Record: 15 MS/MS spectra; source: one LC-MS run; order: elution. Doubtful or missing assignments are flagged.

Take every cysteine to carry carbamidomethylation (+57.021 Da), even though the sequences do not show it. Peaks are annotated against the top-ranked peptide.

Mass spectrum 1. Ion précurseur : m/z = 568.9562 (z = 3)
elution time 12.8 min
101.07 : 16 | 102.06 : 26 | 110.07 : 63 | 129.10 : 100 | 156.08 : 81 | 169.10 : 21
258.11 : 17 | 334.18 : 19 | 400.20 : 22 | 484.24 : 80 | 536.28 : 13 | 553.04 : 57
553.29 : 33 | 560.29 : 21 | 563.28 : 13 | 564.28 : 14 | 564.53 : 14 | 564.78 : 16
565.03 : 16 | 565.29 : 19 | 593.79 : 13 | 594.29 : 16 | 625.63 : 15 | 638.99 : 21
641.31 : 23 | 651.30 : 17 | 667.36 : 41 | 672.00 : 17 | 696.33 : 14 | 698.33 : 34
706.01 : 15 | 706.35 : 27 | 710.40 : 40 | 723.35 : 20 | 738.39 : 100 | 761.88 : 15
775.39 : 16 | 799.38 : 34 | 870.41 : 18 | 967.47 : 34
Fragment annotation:
- y_1 +H, 156.08
- y_5, 641.31
- y_6 +G, 698.33
- y_7 +T, 799.38
- y_7++, 400.20
- y_8 +A, 870.41
- y_9 +P, 967.47
- y_9++, 484.24
- b_7, 667.36
- b_7++, 334.18
- b_8 +A, 738.39
- b_16++, 775.39
- a_2, 129.10
- a_8, 710.40
- p-NH3+++, 563.28
- int. PA, 169.10
- Imm-H, 110.07
Putative IDs: {"VGRDPAAAPATGNRNTH": "90%"}
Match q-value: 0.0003 | Organism: Homo sapiens

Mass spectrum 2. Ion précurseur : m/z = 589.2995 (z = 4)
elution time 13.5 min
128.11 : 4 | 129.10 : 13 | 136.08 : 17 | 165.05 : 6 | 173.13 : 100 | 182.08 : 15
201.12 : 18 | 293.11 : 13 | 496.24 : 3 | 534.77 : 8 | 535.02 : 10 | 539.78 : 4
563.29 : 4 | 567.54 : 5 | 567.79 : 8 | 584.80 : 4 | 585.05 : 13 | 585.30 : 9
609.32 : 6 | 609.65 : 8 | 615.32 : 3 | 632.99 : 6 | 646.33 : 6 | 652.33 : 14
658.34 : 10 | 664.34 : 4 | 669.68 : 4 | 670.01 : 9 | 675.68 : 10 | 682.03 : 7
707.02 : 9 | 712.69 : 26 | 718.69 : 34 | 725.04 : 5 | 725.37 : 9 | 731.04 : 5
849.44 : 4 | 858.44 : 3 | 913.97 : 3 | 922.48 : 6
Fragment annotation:
- y_1 +Y, 182.08
- y_4 +GKE, 496.24
- y_15+++, 632.99
- y_16+++ +Q, 675.68
- y_17+++ +E, 718.69
- y_18++++ +I, 567.54
- b_2 +SI, 201.12
- b_17+++, 682.03
- b_18+++ +E, 725.04
- y_2-H2O, 293.11
- a_2, 173.13
- p-H2O++++, 584.80
- p-NH3++++, 585.05
- Imm-Y, 136.08
- y_18++++ isotope, 567.79
- p-NH3++++ isotope, 585.30
- b_18+++ isotope, 725.37
Putative IDs: {"SIEQKTERNEKKQQMGKEY": "90%"}
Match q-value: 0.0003 | Organism: Homo sapiens

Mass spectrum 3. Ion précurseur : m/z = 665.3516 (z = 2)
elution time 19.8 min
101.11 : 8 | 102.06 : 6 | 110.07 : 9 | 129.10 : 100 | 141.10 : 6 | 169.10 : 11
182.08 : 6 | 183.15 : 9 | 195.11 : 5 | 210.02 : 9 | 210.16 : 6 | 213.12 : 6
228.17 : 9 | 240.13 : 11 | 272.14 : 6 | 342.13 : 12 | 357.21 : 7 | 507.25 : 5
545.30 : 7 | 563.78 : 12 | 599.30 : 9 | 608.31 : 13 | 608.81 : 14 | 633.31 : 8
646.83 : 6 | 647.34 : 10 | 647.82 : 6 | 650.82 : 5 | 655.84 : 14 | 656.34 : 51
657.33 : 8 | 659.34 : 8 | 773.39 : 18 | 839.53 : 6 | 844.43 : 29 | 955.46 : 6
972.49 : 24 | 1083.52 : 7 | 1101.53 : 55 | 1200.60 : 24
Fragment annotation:
- y_5, 545.30
- y_6 +N, 659.34
- y_7 +N, 773.39
- y_8 +A, 844.43
- y_9 +Q, 972.49
- y_10 +E, 1101.53
- y_11 +V, 1200.60
- b_2 +KV, 228.17
- b_3 +E, 357.21
- b_10++, 563.78
- b_11++ +A, 599.30
- y_9-NH3, 955.46
- y_10-H2O, 1083.52
- b_2-H2O, 210.16
- a_1, 101.11
- p-H2O++, 655.84
- p-NH3++, 656.34
- int. RD, 272.14
- Imm-E, 102.06
Putative IDs: {"KVEQANNARDAL at M+1": "99%"}
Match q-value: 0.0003 | Organism: Homo sapiens

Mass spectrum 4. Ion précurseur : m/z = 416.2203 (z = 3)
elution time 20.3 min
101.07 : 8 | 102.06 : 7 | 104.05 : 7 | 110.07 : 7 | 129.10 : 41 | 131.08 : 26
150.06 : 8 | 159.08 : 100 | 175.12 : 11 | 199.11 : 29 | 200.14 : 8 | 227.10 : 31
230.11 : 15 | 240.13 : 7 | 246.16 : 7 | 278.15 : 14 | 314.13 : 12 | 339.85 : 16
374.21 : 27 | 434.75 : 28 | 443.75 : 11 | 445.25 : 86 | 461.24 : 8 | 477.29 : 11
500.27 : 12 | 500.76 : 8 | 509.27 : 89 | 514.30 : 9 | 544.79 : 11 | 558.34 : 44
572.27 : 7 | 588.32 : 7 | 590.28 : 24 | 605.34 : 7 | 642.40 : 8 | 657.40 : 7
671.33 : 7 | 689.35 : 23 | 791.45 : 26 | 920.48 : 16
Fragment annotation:
- y_1 +M, 150.06
- y_2 +K, 278.15
- y_4 +KA, 477.29
- y_5 +Q, 605.34
- y_7 +SV, 791.45
- y_8 +E, 920.48
- y_9++ +P, 509.27
- y_9+++, 339.85
- y_10++ +A, 544.79
- b_2 +TG, 159.08
- b_3 +A, 230.11
- y_5-NH3, 588.32
- y_9-H2O++, 500.27
- y_9-NH3++, 500.76
- a_2, 131.08
- int. PE-CO, 199.11
- int. KA, 200.14
- int. PE, 227.10
- int. PES, 314.13
- Imm-Q, 101.07
- Imm-E, 102.06
- Imm-M, 104.05
Putative IDs: {"TGAPESVQKAKM": "99%"}
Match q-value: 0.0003 | Organism: Homo sapiens

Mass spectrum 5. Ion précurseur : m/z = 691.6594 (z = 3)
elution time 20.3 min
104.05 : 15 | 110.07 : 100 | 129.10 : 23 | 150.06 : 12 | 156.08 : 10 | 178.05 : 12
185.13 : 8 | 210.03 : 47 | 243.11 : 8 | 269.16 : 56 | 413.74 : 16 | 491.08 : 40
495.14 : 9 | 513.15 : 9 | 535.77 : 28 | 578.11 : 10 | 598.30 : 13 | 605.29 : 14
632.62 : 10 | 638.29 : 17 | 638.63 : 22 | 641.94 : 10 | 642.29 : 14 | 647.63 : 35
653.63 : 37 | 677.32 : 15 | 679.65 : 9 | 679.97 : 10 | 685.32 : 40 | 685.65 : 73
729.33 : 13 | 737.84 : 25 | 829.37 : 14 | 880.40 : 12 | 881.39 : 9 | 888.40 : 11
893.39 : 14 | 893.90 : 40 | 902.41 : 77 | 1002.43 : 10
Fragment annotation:
- y_2 +HL, 269.16
- y_5 +NSQ, 598.30
- y_9, 1002.43
- y_15+++, 605.29
- b_6++, 413.74
- b_8++ +ED, 535.77
- b_12++, 737.84
- b_15++ +NSQ, 902.41
- b_12-NH3++, 729.33
- b_14-H2O++, 829.37
- b_15-H2O++, 893.39
- b_15-NH3++, 893.90
- p-H2O+++, 685.32
- p-NH3+++, 685.65
- Imm-M, 104.05
- Imm-H, 110.07
Putative IDs: {"EEVRRREDSMADNSQHL at M+1": "90%"}
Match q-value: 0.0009 | Organism: Homo sapiens

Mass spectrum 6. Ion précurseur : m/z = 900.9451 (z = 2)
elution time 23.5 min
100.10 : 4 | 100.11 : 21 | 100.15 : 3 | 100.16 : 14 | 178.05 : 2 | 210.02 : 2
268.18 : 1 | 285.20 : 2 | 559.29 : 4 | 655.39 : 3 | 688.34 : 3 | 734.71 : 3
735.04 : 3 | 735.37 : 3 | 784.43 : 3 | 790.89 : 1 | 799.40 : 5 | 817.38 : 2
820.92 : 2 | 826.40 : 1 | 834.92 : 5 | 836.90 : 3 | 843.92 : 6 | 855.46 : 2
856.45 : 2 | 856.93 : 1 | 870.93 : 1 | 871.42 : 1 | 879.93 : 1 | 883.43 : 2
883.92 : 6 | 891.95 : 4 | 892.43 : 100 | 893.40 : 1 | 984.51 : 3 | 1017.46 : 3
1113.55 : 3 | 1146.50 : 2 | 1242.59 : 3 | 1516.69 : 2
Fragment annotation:
- y_5, 559.29
- y_6 +E, 688.34
- y_7 +E, 817.38
- y_9 +AE, 1017.46
- y_10 +E, 1146.50
- y_13 +QLE, 1516.69
- y_14++ +R, 836.90
- b_2 +KR, 285.20
- b_5 +QLE, 655.39
- b_6 +E, 784.43
- b_7 +A, 855.46
- b_8 +E, 984.51
- b_9 +E, 1113.55
- b_10 +E, 1242.59
- b_13++ +AQR, 799.40
- b_14++ +A, 834.92
- b_2-NH3, 268.18
- b_13-NH3++, 790.89
- b_14-NH3++, 826.40
- p-NH3++, 892.43
Putative IDs: {"KRQLEEAEEEAQRAN": "99%"}
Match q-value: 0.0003 | Organism: Homo sapiens

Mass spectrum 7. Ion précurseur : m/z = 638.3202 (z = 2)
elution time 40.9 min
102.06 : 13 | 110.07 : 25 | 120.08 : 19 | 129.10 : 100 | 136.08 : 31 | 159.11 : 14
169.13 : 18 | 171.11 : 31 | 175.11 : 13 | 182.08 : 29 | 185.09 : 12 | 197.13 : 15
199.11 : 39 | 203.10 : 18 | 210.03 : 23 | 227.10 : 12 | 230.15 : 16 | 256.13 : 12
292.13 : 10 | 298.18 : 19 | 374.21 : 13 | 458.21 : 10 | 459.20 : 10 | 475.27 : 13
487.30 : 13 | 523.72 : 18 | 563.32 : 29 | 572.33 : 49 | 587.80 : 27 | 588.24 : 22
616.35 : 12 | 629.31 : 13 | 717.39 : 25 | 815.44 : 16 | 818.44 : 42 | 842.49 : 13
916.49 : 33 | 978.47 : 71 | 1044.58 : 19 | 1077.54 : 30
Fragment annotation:
- y_4, 374.21
- y_5 +L, 487.30
- y_6 +E, 616.35
- y_7 +T, 717.39
- y_8 +T, 818.44
- y_9 +C, 978.47
- y_10 +V, 1077.54
- y_11++ +P, 587.80
- b_2 +TP, 199.11
- b_3 +V, 298.18
- b_4 +C, 458.21
- a_2, 171.11
- p-H2O++, 629.31
- Imm-E, 102.06
Putative IDs: {"TPVCTTELGRAA": "99%"}
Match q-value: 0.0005 | Organism: Homo sapiens

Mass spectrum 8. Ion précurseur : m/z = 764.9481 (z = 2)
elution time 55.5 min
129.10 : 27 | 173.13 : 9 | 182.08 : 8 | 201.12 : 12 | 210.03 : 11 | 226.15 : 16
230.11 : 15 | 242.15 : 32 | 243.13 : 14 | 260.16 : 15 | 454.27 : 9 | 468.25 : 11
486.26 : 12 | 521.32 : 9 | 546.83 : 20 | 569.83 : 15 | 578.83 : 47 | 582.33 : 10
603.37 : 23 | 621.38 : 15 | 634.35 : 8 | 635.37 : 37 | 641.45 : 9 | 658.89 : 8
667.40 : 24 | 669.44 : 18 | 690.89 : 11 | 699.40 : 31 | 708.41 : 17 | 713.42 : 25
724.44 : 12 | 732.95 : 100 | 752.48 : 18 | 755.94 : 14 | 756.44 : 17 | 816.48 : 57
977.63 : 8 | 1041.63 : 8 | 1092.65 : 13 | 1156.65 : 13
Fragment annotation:
- y_2 +QL, 260.16
- y_6, 713.42
- b_6, 669.44
- b_7 +M[Oxidation], 816.48
- b_9 +PK, 1041.63
- b_9++, 521.32
- b_10 +D, 1156.65
- b_10++, 578.83
- b_11++ +I, 635.37
- b_12++ +Q, 699.40
- y_2-H2O, 242.15
- y_2-NH3, 243.13
- b_7-CH4SO, 752.48
- b_9-CH4SO, 977.63
- b_10-CH4SO, 1092.65
- b_10-H2O++, 569.83
- b_12-NH3++, 690.89
- a_6, 641.45
- p-CH4SO++, 732.95
- p-H2O++, 755.94
- p-NH3++, 756.44
- int. VT-CO, 173.13
- int. VT, 201.12
- int. PK, 226.15
- int. PKDI, 454.27
- int. PKDIQ, 582.33
Putative IDs: {"AKRVTIM[Oxidation]PKDIQL": "99%"}
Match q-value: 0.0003

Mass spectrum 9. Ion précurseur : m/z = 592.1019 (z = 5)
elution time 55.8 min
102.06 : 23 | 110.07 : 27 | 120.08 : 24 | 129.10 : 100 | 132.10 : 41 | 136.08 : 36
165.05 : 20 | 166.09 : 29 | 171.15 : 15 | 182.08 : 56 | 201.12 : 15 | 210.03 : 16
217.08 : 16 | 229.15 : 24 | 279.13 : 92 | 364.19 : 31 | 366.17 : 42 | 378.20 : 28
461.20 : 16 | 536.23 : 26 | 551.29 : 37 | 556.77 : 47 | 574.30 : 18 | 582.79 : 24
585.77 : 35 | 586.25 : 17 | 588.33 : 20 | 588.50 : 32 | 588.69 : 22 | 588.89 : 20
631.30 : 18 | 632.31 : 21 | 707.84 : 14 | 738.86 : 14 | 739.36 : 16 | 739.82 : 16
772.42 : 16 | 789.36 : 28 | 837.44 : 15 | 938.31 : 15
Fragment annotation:
- y_1 +L, 132.10
- y_13++, 772.42
- b_9++, 536.23
- b_10++ +V, 585.77
- p-NH3^5, 588.50
- Imm-E, 102.06
- Imm-H, 110.07
- p-NH3^5 isotope, 588.69
- p-NH3^5 2nd isotope, 588.89
Putative IDs: {"KSHGKDEECVLEAENKKLVEDQEKL at M+1": "60%"}

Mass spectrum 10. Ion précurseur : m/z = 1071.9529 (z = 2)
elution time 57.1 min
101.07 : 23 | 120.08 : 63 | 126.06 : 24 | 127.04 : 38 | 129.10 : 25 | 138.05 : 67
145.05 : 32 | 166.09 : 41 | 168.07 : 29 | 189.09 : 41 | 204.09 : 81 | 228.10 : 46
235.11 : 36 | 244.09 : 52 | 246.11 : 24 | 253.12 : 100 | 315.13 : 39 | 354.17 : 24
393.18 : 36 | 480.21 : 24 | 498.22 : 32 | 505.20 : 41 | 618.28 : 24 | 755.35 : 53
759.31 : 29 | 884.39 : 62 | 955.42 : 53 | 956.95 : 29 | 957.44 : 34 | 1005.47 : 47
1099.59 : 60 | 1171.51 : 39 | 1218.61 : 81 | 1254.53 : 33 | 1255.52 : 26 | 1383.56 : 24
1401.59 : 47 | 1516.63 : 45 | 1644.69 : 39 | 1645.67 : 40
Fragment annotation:
- y_1 +F, 166.09
- y_2 +S, 253.12
- y_3 +T, 354.17
- y_5 +SG, 498.22
- b_4, 505.20
- b_5 +I, 618.28
- b_6 +H, 755.35
- b_7 +E, 884.39
- b_8 +A, 955.42
- b_10 +DT, 1171.51
- b_12 +TE, 1401.59
- b_13 +D, 1516.63
- b_14 +Q, 1644.69
- y_4-H2O, 393.18
- y_5-H2O, 480.21
- b_11-H2O, 1254.53
- b_11-NH3, 1255.52
- b_12-H2O, 1383.56
- a_2, 235.11
- int. TS, 189.09
- int. SGT-H2O, 228.10
- int. DQ, 244.09
- int. SGT, 246.11
- Imm-Q, 101.07
- Imm-F, 120.08
Putative IDs: {"FDNQIHEADTTEDQSGTSF at M+1": "99%"}
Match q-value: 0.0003 | Organism: Homo sapiens

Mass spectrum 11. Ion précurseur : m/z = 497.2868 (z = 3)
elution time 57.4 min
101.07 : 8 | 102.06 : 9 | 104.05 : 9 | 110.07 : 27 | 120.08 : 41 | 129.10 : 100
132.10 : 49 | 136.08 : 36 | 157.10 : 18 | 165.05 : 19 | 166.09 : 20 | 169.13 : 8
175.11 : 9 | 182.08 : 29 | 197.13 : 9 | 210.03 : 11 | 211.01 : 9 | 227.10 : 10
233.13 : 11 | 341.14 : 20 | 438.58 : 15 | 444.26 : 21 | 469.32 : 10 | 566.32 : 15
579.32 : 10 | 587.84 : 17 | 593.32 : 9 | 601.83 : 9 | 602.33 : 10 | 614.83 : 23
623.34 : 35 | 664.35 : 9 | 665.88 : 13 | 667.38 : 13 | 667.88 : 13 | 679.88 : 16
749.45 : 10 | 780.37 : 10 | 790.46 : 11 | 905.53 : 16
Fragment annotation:
- y_1 +L, 132.10
- y_11++, 667.38
- b_2 +GV, 157.10
- b_6, 664.35
- b_8 +LK, 905.53
- b_10++ +PE, 566.32
- b_11++ +N, 623.34
- b_12++ +L, 679.88
- b_11-NH3++, 614.83
- a_2, 129.10
- int. PE, 227.10
- int. PEN, 341.14
- Imm-E, 102.06
- Imm-H, 110.07
- y_11++ isotope, 667.88
Putative IDs: {"GVVHRDLKPENLL": "85%", "GVVHRDLKPENIL": "15%"}
The sequence fits with Ile and with Leu.
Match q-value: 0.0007

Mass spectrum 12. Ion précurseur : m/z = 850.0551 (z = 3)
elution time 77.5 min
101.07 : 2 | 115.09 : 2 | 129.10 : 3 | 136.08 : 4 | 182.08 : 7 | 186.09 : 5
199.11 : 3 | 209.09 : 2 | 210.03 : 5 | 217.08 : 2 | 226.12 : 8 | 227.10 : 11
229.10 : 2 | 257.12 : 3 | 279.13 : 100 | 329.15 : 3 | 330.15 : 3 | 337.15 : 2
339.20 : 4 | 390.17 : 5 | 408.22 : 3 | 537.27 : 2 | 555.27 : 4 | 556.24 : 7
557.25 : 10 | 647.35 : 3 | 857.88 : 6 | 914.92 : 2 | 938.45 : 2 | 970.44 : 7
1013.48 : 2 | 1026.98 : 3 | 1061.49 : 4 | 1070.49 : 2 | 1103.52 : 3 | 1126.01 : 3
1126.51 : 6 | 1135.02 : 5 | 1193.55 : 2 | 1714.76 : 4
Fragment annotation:
- y_1 +Y, 182.08
- y_2 +P, 279.13
- b_2 +AN, 186.09
- b_3 +A, 257.12
- b_15, 1714.76
- b_15++, 857.88
- b_17++ +PQ, 970.44
- b_18++ +L, 1026.98
- b_19++ +S, 1070.49
- b_20++ +E, 1135.02
- y_3-H2O, 390.17
- b_19-H2O++, 1061.49
- b_20-H2O++, 1126.01
- b_20-NH3++, 1126.51
- int. EP-CO, 199.11
- int. EP-H2O, 209.09
- int. TD, 217.08
- int. PQ, 226.12
- int. EP, 227.10
- int. PQL, 339.20
- Imm-Q, 101.07
- Imm-Y, 136.08
Putative IDs: {"ANATTDLM[Oxidation]KLDHEEEPQLSEPY at M+1": "85%"}
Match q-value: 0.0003 | Organism: Homo sapiens

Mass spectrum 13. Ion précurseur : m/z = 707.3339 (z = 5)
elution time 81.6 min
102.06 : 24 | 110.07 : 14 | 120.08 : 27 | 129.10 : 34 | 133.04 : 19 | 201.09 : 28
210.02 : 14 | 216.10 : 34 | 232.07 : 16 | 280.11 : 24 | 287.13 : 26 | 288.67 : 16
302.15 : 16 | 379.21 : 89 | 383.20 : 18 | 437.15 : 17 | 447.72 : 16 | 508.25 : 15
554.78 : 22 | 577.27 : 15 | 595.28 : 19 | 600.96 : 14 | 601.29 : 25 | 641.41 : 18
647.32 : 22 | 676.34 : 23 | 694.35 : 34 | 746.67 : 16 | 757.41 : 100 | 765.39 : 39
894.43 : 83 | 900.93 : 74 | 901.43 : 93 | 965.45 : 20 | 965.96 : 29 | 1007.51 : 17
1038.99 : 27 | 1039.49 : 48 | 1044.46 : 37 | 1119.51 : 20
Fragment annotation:
- y_6, 757.41
- y_6++, 379.21
- y_15++, 900.93
- y_15+++, 600.96
- y_16++ +E, 965.45
- y_17++ +F, 1038.99
- b_4, 508.25
- b_5 +S, 595.28
- b_6 +V, 694.35
- b_7 +A, 765.39
- b_7++, 383.20
- b_8 +E, 894.43
- b_8++, 447.72
- b_9 +I, 1007.51
- b_10++ +T, 554.78
- b_12++ +NA, 647.32
- b_5-H2O, 577.27
- b_6-H2O, 676.34
- int. AE, 201.09
- int. TN, 216.10
- int. AC, 232.07
- int. TNA, 287.13
- int. CFE, 437.15
- Imm-E, 102.06
- Imm-H, 110.07
- Imm-F, 120.08
- Imm-C(cam), 133.04
- y_15+++ isotope, 601.29
- y_15++ isotope, 901.43
- y_16++ isotope, 965.96
- y_17++ isotope, 1039.49
Putative IDs: {"HEQLSVAEITNACFEPANQMVKCDPRHGKY at M+3": "80%"}

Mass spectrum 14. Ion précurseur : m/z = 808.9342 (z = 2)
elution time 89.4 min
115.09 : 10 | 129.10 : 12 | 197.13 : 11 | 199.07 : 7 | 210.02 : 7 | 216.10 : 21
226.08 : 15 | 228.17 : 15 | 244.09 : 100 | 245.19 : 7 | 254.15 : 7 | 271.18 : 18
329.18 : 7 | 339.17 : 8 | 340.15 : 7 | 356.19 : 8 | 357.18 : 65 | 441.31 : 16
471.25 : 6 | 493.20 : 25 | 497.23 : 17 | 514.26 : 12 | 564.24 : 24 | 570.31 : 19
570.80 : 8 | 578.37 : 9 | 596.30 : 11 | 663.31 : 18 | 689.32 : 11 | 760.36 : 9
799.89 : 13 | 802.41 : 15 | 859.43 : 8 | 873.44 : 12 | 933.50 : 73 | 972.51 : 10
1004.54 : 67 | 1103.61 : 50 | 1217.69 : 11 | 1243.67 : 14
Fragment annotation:
- y_2 +LL, 245.19
- y_4 +PV, 441.31
- y_5 +H, 578.37
- y_8 +PEE, 933.50
- y_9 +A, 1004.54
- y_10 +V, 1103.61
- b_2 +NE, 244.09
- b_3 +L, 357.18
- b_4 +R[Deamidated], 514.26
- y_11-NH3, 1243.67
- b_2-H2O, 226.08
- b_3-H2O, 339.17
- b_3-NH3, 340.15
- b_4-NH3, 497.23
- b_5-NH3, 596.30
- a_2, 216.10
- a_3, 329.18
- int. PV, 197.13
- int. LR[Deamidated], 271.18
- int. PEEH, 493.20
Putative IDs: {"NELR[Deamidated]VAPEEHPVLL": "90%"}
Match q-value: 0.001

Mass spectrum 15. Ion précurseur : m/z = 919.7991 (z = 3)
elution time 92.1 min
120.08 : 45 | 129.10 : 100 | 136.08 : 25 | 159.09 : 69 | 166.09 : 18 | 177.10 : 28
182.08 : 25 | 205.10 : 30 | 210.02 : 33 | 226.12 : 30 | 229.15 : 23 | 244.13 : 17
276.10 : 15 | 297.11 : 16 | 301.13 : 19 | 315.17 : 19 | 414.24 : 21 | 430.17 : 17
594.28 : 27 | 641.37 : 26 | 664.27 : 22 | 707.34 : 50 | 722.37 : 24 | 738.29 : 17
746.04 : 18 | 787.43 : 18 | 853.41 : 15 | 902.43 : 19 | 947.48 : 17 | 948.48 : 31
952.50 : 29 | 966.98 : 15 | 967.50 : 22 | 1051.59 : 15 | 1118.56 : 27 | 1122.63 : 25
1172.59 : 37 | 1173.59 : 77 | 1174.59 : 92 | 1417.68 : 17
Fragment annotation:
- y_1 +F, 166.09
- y_9, 952.50
- y_10 +V, 1051.59
- y_11 +A, 1122.63
- b_2 +DK, 244.13
- b_3 +A, 315.17
- b_4 +V, 414.24
- b_16++, 853.41
- b_2-H2O, 226.12
- Imm-F, 120.08
Putative IDs: {"DKAVATGKMDENQFVAVTSTNAAKIF at M+1": "70%", "DKAVATGKMDEN[Deamidated]QFVAVTSTNAAKIF": "15%"}
The 1 Da shift has two readings: isotope or deamidation.

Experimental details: The sample was taken from Homo sapiens. Sarkosyl-insoluble filaments, HFIP disassembly, urea, reduction/alkylation, chymotrypsin digestion, STAGE-tip fractionation (5-60% MeCN), nanoLC C18, Q Exactive Plus, DDA top15. Experimental condition: material: prefrontal cortex, sarkosyl-insoluble filament extract; clinical group: FTLD-TDP type C; extract: sarkosyl-insoluble, chymotrypsin digest; fraction: 1. For digestion, chymotrypsin was used. Acquired on Q Exactive Plus with HCD.